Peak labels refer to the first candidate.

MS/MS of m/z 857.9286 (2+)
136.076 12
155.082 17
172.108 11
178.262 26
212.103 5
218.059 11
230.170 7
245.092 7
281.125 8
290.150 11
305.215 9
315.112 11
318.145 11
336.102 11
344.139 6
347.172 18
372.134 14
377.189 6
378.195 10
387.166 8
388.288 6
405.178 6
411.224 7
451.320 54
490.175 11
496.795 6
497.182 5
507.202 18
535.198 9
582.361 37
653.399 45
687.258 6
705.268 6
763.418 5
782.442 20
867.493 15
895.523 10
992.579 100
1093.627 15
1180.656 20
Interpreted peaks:
ion	m/z
y1 +K(+304.21)	451.320
y2 +M	582.361
y3 +A	653.399
y4 +E	782.442
y5 +L	895.523
y6 +P	992.579
y6(2+)	496.795
y7 +T	1093.627
y8 +S	1180.656
b2 +C(+57.02)G	218.059
b3 +P	315.112
b4 +G	372.134
b5 +Y	535.198
b7-18	705.268
a4	344.139
a5	507.202
internal-GP	155.082
internal-GPG	212.103
internal-PGY	318.145
internal-PGYS	405.178
internal-PLEA	411.224
imm. Y	136.076
cleaved tag	305.215
ID: C(+57.02)GPGYSTPLEAMK(+304.21)
Certainty: 99%
Precursor error: +2.1 ppm; Bonds covered: 11 of 12; Source protein: Methanethiol oxidase (Selenbp1, P17563); Residues: 8-20; Organism: Mus musculus; Observed mass: 1713.843 Da; Order taken from the database: C1-G2

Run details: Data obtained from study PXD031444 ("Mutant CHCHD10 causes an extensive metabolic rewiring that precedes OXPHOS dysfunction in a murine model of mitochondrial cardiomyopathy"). The sample comes from Mus musculus. Conditions of this sample: material: heart. The peptides come from proteins digested with trypsin. The spectra come from Orbitrap Fusion Lumos, and fragmentation was by HCD.